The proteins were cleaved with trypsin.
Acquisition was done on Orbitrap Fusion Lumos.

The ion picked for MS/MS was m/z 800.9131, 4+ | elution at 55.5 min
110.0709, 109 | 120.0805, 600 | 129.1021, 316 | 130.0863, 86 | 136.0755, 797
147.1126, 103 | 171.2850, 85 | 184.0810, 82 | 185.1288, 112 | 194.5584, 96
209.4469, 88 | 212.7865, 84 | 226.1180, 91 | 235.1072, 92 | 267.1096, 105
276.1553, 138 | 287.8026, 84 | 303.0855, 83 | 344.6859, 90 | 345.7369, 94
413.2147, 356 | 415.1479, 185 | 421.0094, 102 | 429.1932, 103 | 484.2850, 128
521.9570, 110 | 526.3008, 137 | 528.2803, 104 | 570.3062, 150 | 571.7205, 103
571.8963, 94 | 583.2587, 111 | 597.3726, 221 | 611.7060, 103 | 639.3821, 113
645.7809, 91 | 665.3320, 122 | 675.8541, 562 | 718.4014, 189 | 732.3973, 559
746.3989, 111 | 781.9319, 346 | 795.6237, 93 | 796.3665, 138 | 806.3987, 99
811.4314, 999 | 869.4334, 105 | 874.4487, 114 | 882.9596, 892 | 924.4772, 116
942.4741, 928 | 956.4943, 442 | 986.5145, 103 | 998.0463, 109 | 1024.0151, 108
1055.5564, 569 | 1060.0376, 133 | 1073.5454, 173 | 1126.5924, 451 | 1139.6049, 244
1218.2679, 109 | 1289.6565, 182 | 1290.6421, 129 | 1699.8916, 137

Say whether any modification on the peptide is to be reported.
No, none.

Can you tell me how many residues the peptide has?
Number of residues: 29.

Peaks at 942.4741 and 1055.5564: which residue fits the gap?
gap=113.0823; residue=leucine or isoleucine (L/I); residue mass=113.0841

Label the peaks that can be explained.
147.1126 y1 +K
276.1553 y2 +E
413.2147 y3 +H
526.3008 y4 +L
639.3821 y5 +I
811.4314 y7 +GD
942.4741 y8 +M
1055.5564 y9 +I
528.2803 y9^2+
1126.5924 y10 +A
1289.6565 y11 +Y
869.4334 y15^2+
484.2850 b5
597.3726 b6 +I
1139.6049 b11
570.3062 b11^2+
675.8541 b13^2+ +PN
732.3973 b14^2+ +I
781.9319 b15^2+ +V
882.9596 b17^2+ +SD
956.4943 b18^2+ +F
1073.5454 b20^2+ +YA
129.1021 y1-H2O
130.0863 y1-NH3
874.4487 b17-NH3^2+
185.1288 AI internal
235.1072 YA internal
267.1096 HE internal
415.1479 PDSD internal
110.0709 imm H
120.0805 imm F
136.0755 imm Y

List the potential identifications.
* KGVAQIKPDSDPNIVSDFYAIMGDILHEK (99%)

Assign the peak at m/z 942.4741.
The annotation at m/z 942.4741 is y8, which stands for the last 8 residues (MGDILHEK), charge 1+.

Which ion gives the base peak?
Peak at m/z 811.4314, assigned y7: the last 7 residues (GDILHEK), charge 1+.

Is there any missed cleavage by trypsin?
1 altogether: after K1.

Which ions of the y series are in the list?
y1, y2, y3, y4, y5, y7, y8, y9, y10, y11 and y15.